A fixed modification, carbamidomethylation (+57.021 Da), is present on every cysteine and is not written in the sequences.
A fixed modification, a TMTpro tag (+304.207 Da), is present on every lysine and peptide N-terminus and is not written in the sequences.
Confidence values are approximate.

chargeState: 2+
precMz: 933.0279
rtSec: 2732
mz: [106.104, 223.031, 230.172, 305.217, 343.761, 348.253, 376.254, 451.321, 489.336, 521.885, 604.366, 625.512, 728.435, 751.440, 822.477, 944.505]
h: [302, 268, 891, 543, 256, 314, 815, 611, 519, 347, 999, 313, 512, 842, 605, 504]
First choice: ALDFAVSEYNK
Assignment confidence: fairly high, 90%
PTMs: only the fixed ones
Matched intensity: 72%
Bond coverage: 8 of 10
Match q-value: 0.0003
Protein: Cystatin-C (Cst3, P21460)
Peak annotations:
305.22 → cleaved tag
348.25 → a_1
376.25 → b_1
451.32 → y_1
489.34 → b_2
604.37 → b_3
728.44 → y_3
751.44 → b_4
822.48 → b_5
944.51 → y_5

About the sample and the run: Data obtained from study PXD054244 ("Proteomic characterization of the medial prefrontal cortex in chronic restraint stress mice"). The sample under study is from Mus musculus. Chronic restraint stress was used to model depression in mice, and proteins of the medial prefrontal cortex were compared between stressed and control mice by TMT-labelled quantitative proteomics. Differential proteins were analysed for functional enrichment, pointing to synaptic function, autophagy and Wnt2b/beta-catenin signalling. Sample details: material: medial prefrontal cortex. Digestion was done with trypsin. Acquisition instrument: Orbitrap Fusion Lumos.